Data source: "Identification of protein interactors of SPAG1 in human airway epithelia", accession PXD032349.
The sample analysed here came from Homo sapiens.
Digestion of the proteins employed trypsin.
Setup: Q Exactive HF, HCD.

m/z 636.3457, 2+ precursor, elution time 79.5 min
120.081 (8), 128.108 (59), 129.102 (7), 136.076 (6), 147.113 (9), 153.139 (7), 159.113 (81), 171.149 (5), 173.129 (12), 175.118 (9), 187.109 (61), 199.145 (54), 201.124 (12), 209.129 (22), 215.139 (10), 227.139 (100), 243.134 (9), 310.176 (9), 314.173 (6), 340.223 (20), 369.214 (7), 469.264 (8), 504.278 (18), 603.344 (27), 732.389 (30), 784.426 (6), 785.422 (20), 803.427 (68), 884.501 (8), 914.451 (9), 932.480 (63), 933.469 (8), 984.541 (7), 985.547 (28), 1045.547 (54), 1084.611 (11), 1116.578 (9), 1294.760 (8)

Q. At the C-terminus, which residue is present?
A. Arginine (R).

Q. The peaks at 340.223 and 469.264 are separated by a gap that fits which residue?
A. The two peaks differ by 129.041; this matches glutamate (E), residue mass 129.043.

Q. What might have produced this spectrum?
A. (+42.01)-LALEAEVSELR - fairly confident

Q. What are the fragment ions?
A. 227.139 = b2 | 159.113 = int. VS-CO | 803.427 = y7 | 932.480 = y8 | 187.109 = int. VS | 128.108 = a1 | 199.145 = a2 | 1045.547 = y9 | 732.389 = y6 | 603.344 = y5 | 209.129 = b2-H2O | 340.223 = b3 | 785.422 = y7-H2O | 504.278 = y4 | 215.139 = int. LE-CO | 243.134 = int. LE | 914.451 = y8-H2O | 1116.578 = y10 | 175.118 = y1 | 469.264 = b4 | 314.173 = int. ALE